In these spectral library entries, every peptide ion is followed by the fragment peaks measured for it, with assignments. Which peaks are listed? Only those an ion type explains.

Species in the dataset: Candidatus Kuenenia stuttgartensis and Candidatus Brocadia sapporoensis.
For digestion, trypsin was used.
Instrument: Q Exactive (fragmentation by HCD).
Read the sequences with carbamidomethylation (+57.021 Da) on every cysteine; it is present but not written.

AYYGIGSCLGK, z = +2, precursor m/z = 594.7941
84.082 (I=23) "imm(K-NH3)"
86.097 (I=100) "imm(L/I)"
129.103 (I=28) "y1-H2O"
130.087 (I=16) "y1-NH3"
136.076 (I=76) "imm(Y)"
147.113 (I=22) "y1"
204.135 (I=8) "y2"
207.114 (I=37) "a2"
235.108 (I=11) "b2"
621.306 (I=14) "y6"
791.411 (I=11) "y8"
954.474 (I=6) "y9"
Confidence: 99%

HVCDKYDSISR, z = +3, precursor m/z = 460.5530
110.072 (I=100) "imm(H)"
136.076 (I=46) "imm(Y)"
175.120 (I=20) "y1"
209.141 (I=21) "a2"
237.136 (I=19) "b2"
462.267 (I=20) "y4"
577.298 (I=22) "y5"
740.358 (I=11) "y6"
Confidence: 99%